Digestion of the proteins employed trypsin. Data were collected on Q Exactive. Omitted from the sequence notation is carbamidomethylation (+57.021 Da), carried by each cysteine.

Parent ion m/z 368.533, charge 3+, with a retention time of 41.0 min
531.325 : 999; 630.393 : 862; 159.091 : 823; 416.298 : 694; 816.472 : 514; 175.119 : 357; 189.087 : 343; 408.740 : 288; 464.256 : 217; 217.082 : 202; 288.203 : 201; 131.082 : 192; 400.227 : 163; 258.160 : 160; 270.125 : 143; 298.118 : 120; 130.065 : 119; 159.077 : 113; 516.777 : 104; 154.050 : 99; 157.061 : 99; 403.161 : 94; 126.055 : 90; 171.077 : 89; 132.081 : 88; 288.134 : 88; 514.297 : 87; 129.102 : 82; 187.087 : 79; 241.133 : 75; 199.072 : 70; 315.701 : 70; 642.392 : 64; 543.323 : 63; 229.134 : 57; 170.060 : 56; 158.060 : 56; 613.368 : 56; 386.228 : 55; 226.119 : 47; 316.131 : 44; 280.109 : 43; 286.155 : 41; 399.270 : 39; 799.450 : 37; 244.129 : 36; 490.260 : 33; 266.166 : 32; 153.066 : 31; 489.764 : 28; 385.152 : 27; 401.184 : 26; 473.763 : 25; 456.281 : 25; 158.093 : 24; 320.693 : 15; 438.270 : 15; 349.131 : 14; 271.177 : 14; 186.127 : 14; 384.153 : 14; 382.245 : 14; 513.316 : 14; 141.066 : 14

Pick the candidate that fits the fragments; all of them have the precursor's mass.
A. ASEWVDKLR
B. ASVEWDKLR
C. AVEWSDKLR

Best fit: A
Matches (b and y ions) = 11 for A, 7 for B and 6 for C.

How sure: 99%
Fragment annotation: 131.082 is a2 | 141.066 is b2-H2O | 158.093 is y1-NH3 | 159.077 is b2 | 159.091 is imm. W | 175.119 is y1 | 189.087 is SE-CO internal | 199.072 is SE-H2O internal | 217.082 is SE internal | 244.129 is DK internal | 258.160 is WV-CO internal | 266.166 is y4^2+ | 271.177 is y2-NH3 | 286.155 is WV internal | 288.134 is EW-CO internal | 288.203 is y2 | 298.118 is EW-H2O internal | 315.701 is y5^2+ | 316.131 is EW internal | 385.152 is SEW-H2O internal | 399.270 is y3-NH3 | 400.227 is y6-NH3^2+ | 401.184 is WVD internal | 403.161 is SEW internal | 408.740 is y6^2+ | 416.298 is y3 | 456.281 is VDKL internal | 464.256 is y7-H2O^2+ | 513.316 is y4-H2O | 514.297 is y4-NH3 | 516.777 is y8^2+ | 531.325 is y4 | 613.368 is y5-NH3 | 630.393 is y5 | 799.450 is y6-NH3 | 816.472 is y6